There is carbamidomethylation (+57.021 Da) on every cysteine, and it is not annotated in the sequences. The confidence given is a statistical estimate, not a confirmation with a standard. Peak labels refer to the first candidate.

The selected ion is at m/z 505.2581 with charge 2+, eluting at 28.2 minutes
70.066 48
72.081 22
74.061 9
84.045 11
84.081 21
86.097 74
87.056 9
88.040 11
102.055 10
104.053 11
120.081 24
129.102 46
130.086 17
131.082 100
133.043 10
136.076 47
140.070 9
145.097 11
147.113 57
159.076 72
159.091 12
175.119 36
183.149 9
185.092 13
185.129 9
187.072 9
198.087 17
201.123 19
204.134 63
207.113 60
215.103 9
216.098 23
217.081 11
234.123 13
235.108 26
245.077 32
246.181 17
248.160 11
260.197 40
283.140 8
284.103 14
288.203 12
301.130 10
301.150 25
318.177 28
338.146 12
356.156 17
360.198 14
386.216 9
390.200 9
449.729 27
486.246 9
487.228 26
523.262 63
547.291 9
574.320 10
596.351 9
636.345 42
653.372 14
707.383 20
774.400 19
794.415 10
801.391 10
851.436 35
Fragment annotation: y1 at 175.12 | y3 at 360.20 | y4 at 523.26 | y5 at 636.35 | y6 at 707.38 | y7 at 794.42 | y8 at 851.44 | b2 at 159.08 | b3 at 216.10 | b3-H2O at 198.09 | b5-H2O at 356.16 | a2 at 131.08 | imm(L/I) at 86.10 | imm(N) at 87.06 | imm(Y) at 136.08
Possible sequences: {"SAGSAIYANR": "99%"}
PTMs: none; Formula: C42H68N14O15; Monoisotopic mass: 1008.4989 Da; Precursor mass error: +2.8 ppm; Explained intensity: 38%; Backbone bonds with an ion: 7 of 9; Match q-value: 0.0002; Protein match: Uncharacterized protein (PLOB_00022133, A0ABN8NQP7); Organism: Porites lobata; Measured neutral mass: 1008.502 Da; Order not fixed by the main ion series: S1-A2, A8-N9

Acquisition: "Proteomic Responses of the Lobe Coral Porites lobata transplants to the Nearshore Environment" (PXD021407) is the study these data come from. The biological material was derived from Porites lobata. Recorded for this sample: material: coral fragment; extract: host S9 post-mitochondrial protein fraction, tryptic digest. Peptides were produced with trypsin as the protease. Spectra from Q Exactive, fragmentation method HCD.